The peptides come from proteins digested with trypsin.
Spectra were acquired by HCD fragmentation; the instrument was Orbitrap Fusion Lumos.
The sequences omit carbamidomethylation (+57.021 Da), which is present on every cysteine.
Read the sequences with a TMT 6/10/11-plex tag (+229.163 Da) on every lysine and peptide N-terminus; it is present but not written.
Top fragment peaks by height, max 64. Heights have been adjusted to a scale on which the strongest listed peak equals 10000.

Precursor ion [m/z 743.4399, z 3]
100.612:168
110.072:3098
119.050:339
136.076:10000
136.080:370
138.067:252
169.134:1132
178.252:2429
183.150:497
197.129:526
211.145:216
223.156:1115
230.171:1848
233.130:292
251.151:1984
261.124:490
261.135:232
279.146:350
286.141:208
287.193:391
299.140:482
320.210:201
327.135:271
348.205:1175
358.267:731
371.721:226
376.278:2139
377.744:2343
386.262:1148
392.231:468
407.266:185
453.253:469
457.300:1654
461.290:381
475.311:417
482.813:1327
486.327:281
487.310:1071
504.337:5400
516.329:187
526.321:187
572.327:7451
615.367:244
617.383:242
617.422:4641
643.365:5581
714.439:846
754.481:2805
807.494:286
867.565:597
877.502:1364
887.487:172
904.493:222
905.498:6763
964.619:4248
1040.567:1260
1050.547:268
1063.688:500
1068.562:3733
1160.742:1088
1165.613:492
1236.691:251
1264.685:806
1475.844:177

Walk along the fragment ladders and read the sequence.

At charge 3+, a precursor m/z of 743.4399 gives a neutral mass of 2227.298 Da.

The y series goes from the C-terminus, and its starting value is water plus a proton (19.018):
y1 376.278: +357.260 = K(+229.16)
y2 504.337: +128.059 = Q
y3 617.422: +113.085 = L/I
y4 754.481: +137.059 = H
y5 867.565: +113.084 = L/I
y6 964.619: +97.054 = P
y7 1063.688: +99.069 = V
y8 1160.742: +97.054 = P
Subtract the last y ion from the whole peptide (MH+): 1067.56 = an open gap

From a start of one proton (1.007), the b ions read from the N-terminal end:
b1 287.193: +286.186 = G with the terminal +229.16
b2 386.262: +99.069 = V
b3 457.300: +71.038 = A
b4 572.327: +115.027 = possibly D
b5 643.365: +71.038 = A
b7 905.498: +262.133 = a gap consistent with V + Y
b8 1068.562: +163.064 = Y
b9 1165.613: +97.051 = P
b10 1264.685: +99.072 = V

The steps fix GVA{115.027}A{262.133}YPVPLHLQK, where a mass stands for residues that they leave open. Each L may be isoleucine.

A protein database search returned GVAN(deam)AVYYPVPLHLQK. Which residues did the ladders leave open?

Gap 115.027 -> N(deam) (115.027)
Gap 262.133 -> VY (262.132)
Total: 2227.277 Da calculated, 2227.298 Da from the precursor.

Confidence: confident
Explained peaks:
376.28	y1
504.34	y2
617.42	y3
754.48	y4
377.74	y4(2+)
867.57	y5
964.62	y6
482.81	y6(2+)
1063.69	y7
1160.74	y8
287.19	b1
386.26	b2
457.30	b3
572.33	b4
643.37	b5
905.50	b7
1068.56	b8
1165.61	b9
1264.69	b10
486.33	y2-18
487.31	y2-17
887.49	b7-18
1050.55	b8-18
358.27	a2
615.37	a5
877.50	a7
1040.57	a8
1236.69	a10
169.13	internal-PV-28
183.15	internal-PL-28
197.13	internal-PV
211.15	internal-PL
223.16	internal-LH-28
233.13	internal-YP-28
251.15	internal-LH
261.12	internal-YP
286.14	internal-VAN(deam)
299.14	internal-YY-28
327.14	internal-YY
348.21	internal-PLH
407.27	internal-PVPL
461.29	internal-PLHL
110.07	imm(H)
136.08	imm(Y)
230.17	cleaved tag